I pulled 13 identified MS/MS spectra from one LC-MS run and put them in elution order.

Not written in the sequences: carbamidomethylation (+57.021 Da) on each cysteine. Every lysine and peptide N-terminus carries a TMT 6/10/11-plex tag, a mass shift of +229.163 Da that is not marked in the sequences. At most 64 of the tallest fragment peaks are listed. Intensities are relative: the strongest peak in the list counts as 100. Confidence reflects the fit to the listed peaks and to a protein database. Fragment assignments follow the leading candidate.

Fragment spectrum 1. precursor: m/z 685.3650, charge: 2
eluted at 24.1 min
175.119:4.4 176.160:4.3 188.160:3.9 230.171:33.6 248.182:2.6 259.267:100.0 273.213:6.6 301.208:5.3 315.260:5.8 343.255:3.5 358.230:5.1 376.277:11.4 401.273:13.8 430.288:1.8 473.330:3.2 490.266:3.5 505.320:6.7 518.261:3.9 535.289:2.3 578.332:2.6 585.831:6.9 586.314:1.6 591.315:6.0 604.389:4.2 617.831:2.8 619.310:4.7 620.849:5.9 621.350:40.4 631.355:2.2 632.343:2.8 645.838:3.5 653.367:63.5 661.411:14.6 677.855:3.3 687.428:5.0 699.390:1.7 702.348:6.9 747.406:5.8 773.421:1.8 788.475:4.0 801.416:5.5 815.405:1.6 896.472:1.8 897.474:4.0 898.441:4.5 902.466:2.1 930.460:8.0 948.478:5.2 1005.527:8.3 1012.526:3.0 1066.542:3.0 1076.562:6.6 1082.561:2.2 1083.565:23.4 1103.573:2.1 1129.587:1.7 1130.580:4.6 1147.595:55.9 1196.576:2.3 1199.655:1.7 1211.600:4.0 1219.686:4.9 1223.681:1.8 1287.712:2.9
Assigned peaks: 376.277 y1 | 505.320 y2 | 604.389 y3 | 301.208 b1 | 358.230 b2 | 518.261 b3 | 619.310 b4 | 687.428 y4-CH4SO | 788.475 y5-CH4SO | 1005.527 y7-CH4SO | 702.348 b5-CH4SO | 801.416 b6-CH4SO | 930.460 b7-CH4SO | 273.213 a1 | 490.266 a3 | 591.315 a4 | 653.367 prec-CH4SO++ | 230.171 whole tag
Ranking: {"AGCTM[Oxidation]VEK": 0.90}
Formula: C51[13C]8H102N12[15N]2O18S2
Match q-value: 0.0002

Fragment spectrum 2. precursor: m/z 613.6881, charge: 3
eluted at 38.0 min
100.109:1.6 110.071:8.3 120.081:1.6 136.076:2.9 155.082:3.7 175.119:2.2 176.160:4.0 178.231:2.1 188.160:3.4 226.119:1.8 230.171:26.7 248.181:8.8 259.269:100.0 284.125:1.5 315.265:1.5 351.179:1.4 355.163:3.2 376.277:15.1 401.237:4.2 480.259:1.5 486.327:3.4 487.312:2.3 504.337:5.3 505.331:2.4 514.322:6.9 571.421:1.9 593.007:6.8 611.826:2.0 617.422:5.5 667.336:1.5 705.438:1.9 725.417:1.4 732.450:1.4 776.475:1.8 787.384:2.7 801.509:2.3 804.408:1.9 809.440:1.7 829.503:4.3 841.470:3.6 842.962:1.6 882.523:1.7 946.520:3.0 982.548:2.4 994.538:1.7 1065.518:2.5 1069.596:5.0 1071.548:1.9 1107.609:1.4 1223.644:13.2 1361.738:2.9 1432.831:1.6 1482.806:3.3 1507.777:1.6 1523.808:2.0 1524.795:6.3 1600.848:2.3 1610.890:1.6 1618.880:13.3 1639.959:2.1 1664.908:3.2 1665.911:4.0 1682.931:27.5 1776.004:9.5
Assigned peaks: 376.277 y1 | 504.337 y2 | 617.422 y3 | 732.450 y4 | 829.503 y5 | 401.237 b2 | 514.322 b3 | 725.417 b5 | 1107.609 b8 | 611.826 b9++ | 487.312 y2-NH3 | 486.327 a3 | 230.171 whole tag
Ranking: {"GNLPNREPDIQK": 0.90}
Formula: C74[13C]8H137N21[15N]2O24
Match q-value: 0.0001

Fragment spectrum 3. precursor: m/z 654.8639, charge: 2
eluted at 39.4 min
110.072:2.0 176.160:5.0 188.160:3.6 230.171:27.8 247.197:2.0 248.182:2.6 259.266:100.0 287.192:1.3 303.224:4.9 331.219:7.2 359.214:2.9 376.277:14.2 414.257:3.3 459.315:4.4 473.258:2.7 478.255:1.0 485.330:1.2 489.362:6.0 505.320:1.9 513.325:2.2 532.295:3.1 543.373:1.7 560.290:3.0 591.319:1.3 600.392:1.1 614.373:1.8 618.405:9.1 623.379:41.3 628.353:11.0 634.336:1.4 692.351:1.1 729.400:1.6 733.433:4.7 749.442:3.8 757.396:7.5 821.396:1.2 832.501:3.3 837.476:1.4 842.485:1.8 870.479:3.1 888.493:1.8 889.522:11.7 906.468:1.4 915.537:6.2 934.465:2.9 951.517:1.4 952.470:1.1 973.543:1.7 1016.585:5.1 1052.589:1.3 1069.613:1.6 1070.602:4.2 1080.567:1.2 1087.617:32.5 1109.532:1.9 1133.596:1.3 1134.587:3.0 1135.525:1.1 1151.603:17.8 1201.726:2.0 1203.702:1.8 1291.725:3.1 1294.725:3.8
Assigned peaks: 376.277 y1 | 505.320 y2 | 749.442 y4 | 359.214 b1 | 473.258 b2 | 560.290 b3 | 331.219 a1 | 532.295 a3 | 230.171 whole tag
Ranking: {"ENSPFEK": 0.90}
Formula: C53[13C]8H95N11[15N]2O18
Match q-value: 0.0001

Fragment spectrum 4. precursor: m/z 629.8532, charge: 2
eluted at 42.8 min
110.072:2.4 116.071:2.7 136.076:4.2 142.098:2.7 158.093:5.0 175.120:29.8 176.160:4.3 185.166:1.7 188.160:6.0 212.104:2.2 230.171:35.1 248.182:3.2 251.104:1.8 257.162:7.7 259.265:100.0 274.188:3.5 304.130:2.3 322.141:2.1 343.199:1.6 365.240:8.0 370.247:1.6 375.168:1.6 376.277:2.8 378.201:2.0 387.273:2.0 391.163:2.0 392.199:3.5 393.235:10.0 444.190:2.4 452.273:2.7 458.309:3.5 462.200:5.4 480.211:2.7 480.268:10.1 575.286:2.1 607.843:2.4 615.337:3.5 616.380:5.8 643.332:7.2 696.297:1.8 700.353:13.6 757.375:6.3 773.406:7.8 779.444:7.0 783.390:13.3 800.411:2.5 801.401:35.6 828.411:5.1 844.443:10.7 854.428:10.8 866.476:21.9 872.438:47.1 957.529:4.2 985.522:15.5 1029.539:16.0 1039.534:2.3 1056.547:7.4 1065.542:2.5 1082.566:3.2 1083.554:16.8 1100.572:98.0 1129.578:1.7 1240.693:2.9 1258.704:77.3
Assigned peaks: 175.120 y1 | 274.188 y2 | 387.273 y3 | 458.309 y4 | 616.380 y6 | 779.444 y7 | 866.476 y8 | 393.235 b1 | 480.268 b2 | 643.332 b3 | 700.353 b4 | 801.401 b5 | 872.438 b6 | 985.522 b7 | 158.093 y1-NH3 | 257.162 y2-NH3 | 370.247 y3-NH3 | 783.390 b5-H2O | 854.428 b6-H2O | 365.240 a1 | 452.273 a2 | 615.337 a3 | 773.406 a5 | 844.443 a6 | 957.529 a7 | 1258.704 prec | 304.130 internal YGT-H2O | 322.141 internal YGT | 343.199 internal GTAI | 136.076 Imm-Y | 230.171 whole tag
Ranking: {"YSYGTAIVR": 0.99}
Formula: C55[13C]4H92N13[15N]O16
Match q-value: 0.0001

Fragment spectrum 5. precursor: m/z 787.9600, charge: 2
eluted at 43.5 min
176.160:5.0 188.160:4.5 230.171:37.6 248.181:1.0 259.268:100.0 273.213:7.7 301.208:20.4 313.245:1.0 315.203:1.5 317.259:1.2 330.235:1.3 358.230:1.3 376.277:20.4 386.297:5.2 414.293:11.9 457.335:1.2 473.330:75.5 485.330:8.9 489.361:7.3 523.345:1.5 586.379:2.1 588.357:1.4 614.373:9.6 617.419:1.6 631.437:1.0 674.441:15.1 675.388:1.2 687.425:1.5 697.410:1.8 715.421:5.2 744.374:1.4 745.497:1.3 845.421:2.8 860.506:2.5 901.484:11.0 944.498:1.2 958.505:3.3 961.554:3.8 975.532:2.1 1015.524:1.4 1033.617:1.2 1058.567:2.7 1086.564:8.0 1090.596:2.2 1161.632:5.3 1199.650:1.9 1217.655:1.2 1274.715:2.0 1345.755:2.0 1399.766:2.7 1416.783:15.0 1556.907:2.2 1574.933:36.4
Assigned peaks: 376.277 y1 | 489.361 y2 | 631.437 y4 | 358.230 b1 | 744.374 b4 | 845.421 b5 | 944.498 b6 | 1015.524 b7 | 1086.564 b8 | 1199.650 b9 | 330.235 a1 | 1058.567 a8 | 230.171 whole tag
Ranking: {"QQEETVAALK": 0.90}
Formula: C63[13C]8H121N15[15N]2O22
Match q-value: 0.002

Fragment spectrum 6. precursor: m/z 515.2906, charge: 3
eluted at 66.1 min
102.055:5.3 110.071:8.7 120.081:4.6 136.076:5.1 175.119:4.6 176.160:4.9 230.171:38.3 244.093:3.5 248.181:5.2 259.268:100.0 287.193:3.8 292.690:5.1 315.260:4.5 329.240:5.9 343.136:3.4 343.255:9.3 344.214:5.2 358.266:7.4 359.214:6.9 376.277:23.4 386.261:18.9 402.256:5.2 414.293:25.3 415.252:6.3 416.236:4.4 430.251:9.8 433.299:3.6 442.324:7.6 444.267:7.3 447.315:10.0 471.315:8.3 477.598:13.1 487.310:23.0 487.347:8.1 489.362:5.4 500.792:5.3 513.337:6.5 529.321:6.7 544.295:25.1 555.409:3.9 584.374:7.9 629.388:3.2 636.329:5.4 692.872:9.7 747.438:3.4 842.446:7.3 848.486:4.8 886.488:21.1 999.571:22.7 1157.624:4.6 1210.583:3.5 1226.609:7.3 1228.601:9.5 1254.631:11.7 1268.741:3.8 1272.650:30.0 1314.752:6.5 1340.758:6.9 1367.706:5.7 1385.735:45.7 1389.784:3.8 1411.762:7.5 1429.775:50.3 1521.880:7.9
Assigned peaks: 376.277 y1 | 513.337 y2 | 343.255 b1 | 414.293 b2 | 529.321 b3 | 358.266 y1-H2O | 315.260 a1 | 102.055 Imm-E | 110.071 Imm-H | 230.171 whole tag
Ranking: {"LADLMEEHK": 0.90}
Formula: C62[13C]8H116N14[15N]2O20S
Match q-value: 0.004

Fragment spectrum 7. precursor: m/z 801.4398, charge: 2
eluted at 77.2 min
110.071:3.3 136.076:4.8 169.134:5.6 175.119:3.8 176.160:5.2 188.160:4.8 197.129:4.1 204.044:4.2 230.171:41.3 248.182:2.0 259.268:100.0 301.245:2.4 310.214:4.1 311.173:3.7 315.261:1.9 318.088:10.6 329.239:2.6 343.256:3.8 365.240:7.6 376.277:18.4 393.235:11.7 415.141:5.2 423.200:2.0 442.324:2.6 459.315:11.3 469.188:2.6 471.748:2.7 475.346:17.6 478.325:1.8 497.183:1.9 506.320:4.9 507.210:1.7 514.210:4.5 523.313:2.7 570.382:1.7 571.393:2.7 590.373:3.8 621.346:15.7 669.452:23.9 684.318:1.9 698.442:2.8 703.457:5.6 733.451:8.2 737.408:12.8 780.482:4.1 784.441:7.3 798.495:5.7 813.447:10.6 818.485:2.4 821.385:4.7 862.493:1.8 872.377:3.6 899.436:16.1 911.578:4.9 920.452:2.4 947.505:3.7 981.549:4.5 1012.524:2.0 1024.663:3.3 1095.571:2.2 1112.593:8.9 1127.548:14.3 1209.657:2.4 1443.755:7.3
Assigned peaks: 376.277 y1 | 475.346 y2 | 590.373 y3 | 703.457 y4 | 818.485 y5 | 981.549 y6 | 1209.657 y8 | 393.235 b1 | 506.320 b2 | 621.346 b3 | 899.436 b5 | 1012.524 b6 | 1127.548 b7 | 365.240 a1 | 478.325 a2 | 507.210 internal IDYD | 136.076 Imm-Y | 230.171 whole tag
Ranking: {"YIDYDLDVK": 0.90}
Formula: C69[13C]8H118N12[15N]2O22
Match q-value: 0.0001

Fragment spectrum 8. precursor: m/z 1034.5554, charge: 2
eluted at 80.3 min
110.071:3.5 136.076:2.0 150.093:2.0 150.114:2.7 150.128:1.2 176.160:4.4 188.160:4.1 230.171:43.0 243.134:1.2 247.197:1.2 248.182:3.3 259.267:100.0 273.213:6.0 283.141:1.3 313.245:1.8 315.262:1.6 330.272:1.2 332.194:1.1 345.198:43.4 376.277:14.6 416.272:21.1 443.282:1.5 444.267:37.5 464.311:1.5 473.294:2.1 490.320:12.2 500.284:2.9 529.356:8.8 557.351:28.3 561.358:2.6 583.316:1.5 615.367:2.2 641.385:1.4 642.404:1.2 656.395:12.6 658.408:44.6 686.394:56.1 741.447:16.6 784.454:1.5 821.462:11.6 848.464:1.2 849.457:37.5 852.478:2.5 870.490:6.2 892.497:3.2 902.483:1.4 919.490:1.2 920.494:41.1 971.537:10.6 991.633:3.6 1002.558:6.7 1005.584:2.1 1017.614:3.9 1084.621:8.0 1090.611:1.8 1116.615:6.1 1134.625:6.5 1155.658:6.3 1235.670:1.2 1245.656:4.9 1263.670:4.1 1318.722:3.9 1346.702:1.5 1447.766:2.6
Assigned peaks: 376.277 y1 | 490.320 y2 | 561.358 y3 | 658.408 y4 | 345.198 b1 | 444.267 b2 | 557.351 b3 | 686.394 b4 | 849.457 b5 | 920.494 b6 | 1134.625 b8 | 1263.670 b9 | 473.294 y2-NH3 | 641.385 y4-NH3 | 741.447 y5-CH4SO | 870.490 y6-CH4SO | 971.537 y7-CH4SO | 1084.621 y8-CH4SO | 1155.658 y9-CH4SO | 1318.722 y10-CH4SO | 1447.766 y11-CH4SO | 902.483 b6-H2O | 1116.615 b8-H2O | 1245.656 b9-H2O | 1346.702 b10-CH4SO | 416.272 a2 | 529.356 a3 | 821.462 a5 | 892.497 a6 | 1235.670 a9 | 1002.558 prec-CH4SO++ | 243.134 internal IE | 283.141 internal PAN | 136.076 Imm-Y | 230.171 whole tag
Ranking: {"DVIEYALTEM[Oxidation]PANK": 0.99}
Formula: C86[13C]8H152N18[15N]2O29S
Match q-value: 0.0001

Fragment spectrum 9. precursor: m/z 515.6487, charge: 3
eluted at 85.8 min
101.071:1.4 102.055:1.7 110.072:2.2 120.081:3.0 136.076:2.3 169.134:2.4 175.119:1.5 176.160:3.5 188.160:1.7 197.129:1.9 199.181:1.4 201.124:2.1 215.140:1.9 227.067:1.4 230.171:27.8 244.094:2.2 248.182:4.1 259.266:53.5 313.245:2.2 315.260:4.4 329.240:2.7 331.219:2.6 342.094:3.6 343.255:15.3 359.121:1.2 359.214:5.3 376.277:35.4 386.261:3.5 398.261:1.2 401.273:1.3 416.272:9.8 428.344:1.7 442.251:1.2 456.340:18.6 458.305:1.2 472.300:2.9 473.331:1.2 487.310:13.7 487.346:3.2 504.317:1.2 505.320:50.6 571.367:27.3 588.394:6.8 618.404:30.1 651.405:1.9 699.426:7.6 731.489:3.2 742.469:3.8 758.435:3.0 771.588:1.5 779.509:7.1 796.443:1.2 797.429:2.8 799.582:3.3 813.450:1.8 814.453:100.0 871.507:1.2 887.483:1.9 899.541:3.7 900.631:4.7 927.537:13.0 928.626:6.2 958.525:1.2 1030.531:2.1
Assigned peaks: 376.277 y1 | 505.320 y2 | 618.404 y3 | 731.489 y4 | 343.255 b1 | 456.340 b2 | 571.367 b3 | 699.426 b4 | 814.453 b5 | 927.537 b6 | 487.310 y2-H2O | 796.443 b5-H2O | 797.429 b5-NH3 | 315.260 a1 | 428.344 a2 | 899.541 a6 | 244.094 internal DQ | 359.121 internal DQD | 101.071 Imm-Q | 102.055 Imm-E | 230.171 whole tag
Ranking: {"LIDQDLLEK": 0.99}
Formula: C64[13C]8H123N13[15N]2O21
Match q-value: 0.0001

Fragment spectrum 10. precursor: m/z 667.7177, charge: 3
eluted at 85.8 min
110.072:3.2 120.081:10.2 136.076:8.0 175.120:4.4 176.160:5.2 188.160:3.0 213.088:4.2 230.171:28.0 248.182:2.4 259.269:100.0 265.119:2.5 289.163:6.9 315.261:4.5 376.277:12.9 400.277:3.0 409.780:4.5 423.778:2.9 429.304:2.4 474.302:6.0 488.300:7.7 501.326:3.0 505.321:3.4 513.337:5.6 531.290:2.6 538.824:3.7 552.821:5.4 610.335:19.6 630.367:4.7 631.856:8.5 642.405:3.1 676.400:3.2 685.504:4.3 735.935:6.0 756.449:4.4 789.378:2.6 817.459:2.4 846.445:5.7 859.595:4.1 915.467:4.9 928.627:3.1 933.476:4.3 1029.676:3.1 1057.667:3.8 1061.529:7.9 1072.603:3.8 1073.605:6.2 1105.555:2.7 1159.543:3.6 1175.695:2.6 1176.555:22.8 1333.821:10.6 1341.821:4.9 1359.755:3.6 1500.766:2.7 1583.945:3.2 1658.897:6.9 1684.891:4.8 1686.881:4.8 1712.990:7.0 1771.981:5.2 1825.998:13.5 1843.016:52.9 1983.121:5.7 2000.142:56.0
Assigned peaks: 175.120 y1 | 289.163 y2 | 531.290 y4 | 789.378 y6 | 1359.755 y9 | 1658.897 y12 | 400.277 b2 | 642.405 b4 | 756.449 b5 | 1341.821 b8 | 735.935 b9++ | 1583.945 b10 | 1712.990 b11 | 315.261 a1 | 230.171 whole tag
Ranking: {"LGLENVKEELENR": 0.90}
Formula: C81[13C]8H151N21[15N]2O28
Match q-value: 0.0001

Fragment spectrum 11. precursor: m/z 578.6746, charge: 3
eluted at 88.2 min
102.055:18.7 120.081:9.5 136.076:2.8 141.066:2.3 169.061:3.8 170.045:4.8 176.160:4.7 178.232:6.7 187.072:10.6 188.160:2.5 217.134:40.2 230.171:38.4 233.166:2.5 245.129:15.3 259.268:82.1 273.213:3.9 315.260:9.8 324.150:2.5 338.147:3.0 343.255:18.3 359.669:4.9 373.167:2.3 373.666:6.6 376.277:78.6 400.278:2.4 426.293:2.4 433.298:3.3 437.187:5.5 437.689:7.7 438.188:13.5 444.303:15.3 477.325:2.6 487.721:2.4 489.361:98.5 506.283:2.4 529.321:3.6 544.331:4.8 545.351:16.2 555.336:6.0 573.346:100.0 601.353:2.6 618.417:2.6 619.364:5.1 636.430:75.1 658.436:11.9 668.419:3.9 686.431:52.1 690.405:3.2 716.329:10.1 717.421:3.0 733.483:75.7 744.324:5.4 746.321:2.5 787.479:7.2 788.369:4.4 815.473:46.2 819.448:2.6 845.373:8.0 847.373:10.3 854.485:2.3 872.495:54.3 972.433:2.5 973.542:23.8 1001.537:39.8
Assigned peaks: 376.277 y1 | 489.361 y2 | 636.430 y3 | 733.483 y4 | 343.255 b1 | 444.303 b2 | 573.346 b3 | 686.431 b4 | 815.473 b5 | 872.495 b6 | 1001.537 b7 | 618.417 y3-H2O | 426.293 b2-H2O | 555.336 b3-H2O | 668.419 b4-H2O | 854.485 b6-H2O | 315.260 a1 | 545.351 a3 | 658.436 a4 | 787.479 a5 | 973.542 a7 | 169.061 internal EG-H2O | 187.072 internal EG | 217.134 internal PF-CO | 245.129 internal PF | 102.055 Imm-E | 120.081 Imm-F | 230.171 whole tag
Ranking: {"LTEIEGEPFLK": 0.99}
Formula: C75[13C]8H134N14[15N]2O23
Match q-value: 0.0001

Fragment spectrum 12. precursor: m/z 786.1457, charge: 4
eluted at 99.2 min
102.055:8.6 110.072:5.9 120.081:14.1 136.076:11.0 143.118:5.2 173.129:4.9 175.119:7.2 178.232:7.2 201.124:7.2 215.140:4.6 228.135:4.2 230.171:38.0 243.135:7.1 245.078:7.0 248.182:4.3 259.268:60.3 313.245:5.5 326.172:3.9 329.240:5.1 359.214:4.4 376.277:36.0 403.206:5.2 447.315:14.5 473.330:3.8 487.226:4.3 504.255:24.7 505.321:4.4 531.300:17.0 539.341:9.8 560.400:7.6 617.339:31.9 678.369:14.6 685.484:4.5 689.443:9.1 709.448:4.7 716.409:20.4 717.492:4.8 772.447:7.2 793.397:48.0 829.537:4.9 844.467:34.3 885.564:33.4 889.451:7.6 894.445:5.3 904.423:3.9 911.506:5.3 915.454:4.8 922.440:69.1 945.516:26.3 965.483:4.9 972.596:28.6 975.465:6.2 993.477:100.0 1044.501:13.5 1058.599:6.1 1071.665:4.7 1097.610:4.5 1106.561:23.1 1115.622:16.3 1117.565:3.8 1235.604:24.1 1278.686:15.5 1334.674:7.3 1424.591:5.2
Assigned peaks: 175.119 y1 | 403.206 y3 | 504.255 y4 | 617.339 y5 | 716.409 y6 | 844.467 y8 | 945.516 y9 | 1058.599 y10 | 1115.622 y11 | 1278.686 y12 | 329.240 b1 | 531.300 b3 | 678.369 b4 | 793.397 b5 | 922.440 b6 | 993.477 b7 | 1106.561 b8 | 1235.604 b9 | 1334.674 b10 | 487.226 y4-NH3 | 1097.610 y11-H2O | 904.423 b6-H2O | 975.465 b7-H2O | 894.445 a6 | 965.483 a7 | 215.140 internal LT | 228.135 internal GAV | 243.135 internal LE | 245.078 internal DE | 102.055 Imm-E | 120.081 Imm-F | 136.076 Imm-Y | 230.171 whole tag
Ranking: {"VSDFDEALEVANNTEYGLTGAVITNNR": 0.99}
Formula: C132[13C]4H214N35[15N]O49
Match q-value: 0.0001

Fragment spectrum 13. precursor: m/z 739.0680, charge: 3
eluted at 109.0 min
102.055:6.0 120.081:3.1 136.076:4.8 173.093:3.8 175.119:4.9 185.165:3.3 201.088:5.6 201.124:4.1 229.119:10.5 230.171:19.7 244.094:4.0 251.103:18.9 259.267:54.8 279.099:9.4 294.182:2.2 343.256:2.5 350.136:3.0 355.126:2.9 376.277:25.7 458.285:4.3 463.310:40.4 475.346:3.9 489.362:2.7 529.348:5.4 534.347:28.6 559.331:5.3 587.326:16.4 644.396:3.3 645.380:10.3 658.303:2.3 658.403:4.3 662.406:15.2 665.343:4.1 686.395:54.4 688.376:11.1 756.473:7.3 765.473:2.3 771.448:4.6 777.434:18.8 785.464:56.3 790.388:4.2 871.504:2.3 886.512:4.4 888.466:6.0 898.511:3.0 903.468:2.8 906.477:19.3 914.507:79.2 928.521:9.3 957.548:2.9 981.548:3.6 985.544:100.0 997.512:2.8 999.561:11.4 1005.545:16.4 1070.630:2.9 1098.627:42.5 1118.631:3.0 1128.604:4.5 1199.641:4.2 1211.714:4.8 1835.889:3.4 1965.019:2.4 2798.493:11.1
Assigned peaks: 175.119 y1 | 790.388 y6 | 903.468 y7 | 559.331 b3 | 688.376 b4 | 898.511 b6 | 999.561 b7 | 1199.641 b9 | 981.548 b7-H2O | 102.055 Imm-E | 230.171 whole tag
Ranking: {"TIDEPLTAEIISVWENR": 0.90}
Formula: C96[13C]4H160N23[15N]O32
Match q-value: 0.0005
Probably co-isolated: LDEVVEALIVEDQASK [z=3] - 376.277 y1 | 458.285 b2 | 463.310 y2 | 534.347 y3 | 587.326 b3 | 662.406 y4 | 686.395 b4 | 777.434 y5 | 785.464 b5 | 906.477 y6 | 914.507 b6 | 985.544 b7 | 1005.545 y7 | 1098.627 b8 | 1118.631 y8 | 1211.714 b9

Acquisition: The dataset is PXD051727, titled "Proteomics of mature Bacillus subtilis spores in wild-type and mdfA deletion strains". The sample is from Bacillus subtilis PY79. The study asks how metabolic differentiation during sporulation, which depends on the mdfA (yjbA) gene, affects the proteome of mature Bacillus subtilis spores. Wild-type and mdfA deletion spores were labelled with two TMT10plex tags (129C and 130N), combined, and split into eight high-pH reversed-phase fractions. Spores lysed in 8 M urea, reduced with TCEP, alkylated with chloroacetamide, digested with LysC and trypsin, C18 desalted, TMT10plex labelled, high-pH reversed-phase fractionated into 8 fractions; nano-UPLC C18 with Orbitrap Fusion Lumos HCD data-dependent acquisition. Sample conditions: strain: PY79; material: mature spores; extract: high pH reversed-phase peptide fraction; fraction: 3. Digested with trypsin.